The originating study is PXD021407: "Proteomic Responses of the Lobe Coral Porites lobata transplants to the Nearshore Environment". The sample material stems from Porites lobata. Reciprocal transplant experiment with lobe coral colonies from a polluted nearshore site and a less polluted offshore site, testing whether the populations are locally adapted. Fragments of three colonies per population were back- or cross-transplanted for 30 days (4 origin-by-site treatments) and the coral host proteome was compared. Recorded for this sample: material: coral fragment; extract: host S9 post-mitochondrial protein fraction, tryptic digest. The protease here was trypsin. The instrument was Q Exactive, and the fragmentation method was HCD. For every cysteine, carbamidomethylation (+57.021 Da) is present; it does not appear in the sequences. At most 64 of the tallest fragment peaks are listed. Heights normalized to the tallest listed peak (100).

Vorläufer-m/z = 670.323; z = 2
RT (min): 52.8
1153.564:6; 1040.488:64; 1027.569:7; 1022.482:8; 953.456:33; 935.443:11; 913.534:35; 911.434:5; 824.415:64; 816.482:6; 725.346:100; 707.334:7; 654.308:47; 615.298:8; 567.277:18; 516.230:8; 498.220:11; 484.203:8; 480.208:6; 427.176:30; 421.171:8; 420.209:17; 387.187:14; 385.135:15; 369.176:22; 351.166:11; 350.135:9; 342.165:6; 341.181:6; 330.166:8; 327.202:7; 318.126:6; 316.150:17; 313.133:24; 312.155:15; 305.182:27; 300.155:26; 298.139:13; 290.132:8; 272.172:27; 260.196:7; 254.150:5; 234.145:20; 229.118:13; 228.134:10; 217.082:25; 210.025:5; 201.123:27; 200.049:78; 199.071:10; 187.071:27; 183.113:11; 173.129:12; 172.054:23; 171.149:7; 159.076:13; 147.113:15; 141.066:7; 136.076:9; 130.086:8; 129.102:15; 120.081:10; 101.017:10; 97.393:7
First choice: ADLSEVASFDASK (firm)
PTMs: none; Calculated monoisotopic mass: 1338.6303 Da; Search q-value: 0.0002; Protein match: Thypedin (PLOB_00027377, A0ABN8NT82); Organism: Porites lobata; Residues the ladder does not order: A1-D2
Matched peaks:
ion	m/z
imm(F)	120.08
y1-H2O	129.10
y1-NH3	130.09
y1	147.11
a2	159.08
internal LS-CO	173.13
internal LS-H2O	183.11
b2	187.07
internal SE-H2O	199.07
internal LS	201.12
internal SE	217.08
internal DL	229.12
y2	234.15
internal DLS-H2O	298.14
b3	300.16
y3	305.18
internal LSE-H2O	312.16
internal DLS	316.15
internal LSE	330.17
internal SFD	350.14
b4-H2O	369.18
b4	387.19
y4	420.21
internal ASFD	421.17
b5-H2O	498.22
b5	516.23
y5	567.28
b6	615.30
y6	654.31
y7-H2O	707.33
y7	725.35
y8	824.42
y9-H2O	935.44
y9	953.46
y10-H2O	1022.48
y10	1040.49
y11	1153.56